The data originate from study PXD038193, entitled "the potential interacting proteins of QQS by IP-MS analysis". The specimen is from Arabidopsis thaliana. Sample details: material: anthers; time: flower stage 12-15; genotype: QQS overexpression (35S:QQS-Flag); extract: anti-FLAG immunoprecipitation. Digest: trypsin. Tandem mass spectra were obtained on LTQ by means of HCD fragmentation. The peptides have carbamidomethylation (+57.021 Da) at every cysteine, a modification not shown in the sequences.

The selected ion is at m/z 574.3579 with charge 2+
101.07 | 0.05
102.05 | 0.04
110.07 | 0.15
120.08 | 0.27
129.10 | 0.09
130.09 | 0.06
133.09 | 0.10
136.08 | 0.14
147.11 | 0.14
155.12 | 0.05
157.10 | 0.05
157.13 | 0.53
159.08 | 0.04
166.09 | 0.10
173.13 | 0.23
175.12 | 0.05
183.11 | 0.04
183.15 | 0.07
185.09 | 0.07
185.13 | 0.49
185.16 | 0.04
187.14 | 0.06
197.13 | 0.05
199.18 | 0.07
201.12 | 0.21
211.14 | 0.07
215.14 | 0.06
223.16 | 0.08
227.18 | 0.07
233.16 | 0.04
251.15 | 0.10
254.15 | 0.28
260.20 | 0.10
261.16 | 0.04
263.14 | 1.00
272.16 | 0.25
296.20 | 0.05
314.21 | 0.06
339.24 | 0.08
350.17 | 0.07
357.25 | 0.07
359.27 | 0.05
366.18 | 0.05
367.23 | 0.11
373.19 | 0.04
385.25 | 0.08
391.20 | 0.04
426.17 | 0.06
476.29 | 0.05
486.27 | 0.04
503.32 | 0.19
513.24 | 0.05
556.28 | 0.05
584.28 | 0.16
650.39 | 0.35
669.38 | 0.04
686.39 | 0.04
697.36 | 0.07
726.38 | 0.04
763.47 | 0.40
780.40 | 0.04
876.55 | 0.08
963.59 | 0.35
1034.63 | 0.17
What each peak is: {"a2": 157.13, "b2": 185.13, "y7": 763.47, "y6": 650.39, "y9": 963.59, "b3-H2O": 254.15, "F immonium": 120.08, "b3": 272.16, "SI-CO internal": 173.13, "SI internal": 201.12, "y5": 503.32, "y10": 1034.63, "y1": 147.11, "b4-H2O": 367.23, "y2": 260.20, "y1-H2O": 129.10, "y8": 876.55, "b4": 385.25, "IL internal": 227.18, "a4": 357.25, "IL-CO internal": 199.18, "y1-NH3": 130.09, "SIL internal": 314.21, "SIL-H2O internal": 296.20, "y3": 359.27, "AS internal": 159.08, "FGSV internal": 391.20, "LF-CO internal": 233.16, "SI-H2O internal": 183.11, "LF internal": 261.16}
Sequence: IASILFGSVIK
P(correct): 0.99
Runners-up: none found
Modifications: none
Calculated monoisotopic mass: 1146.7012 Da
Precursor error: +0.0 ppm
Matched intensity: 61%
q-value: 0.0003
Residues the ladder does not order: G7-S8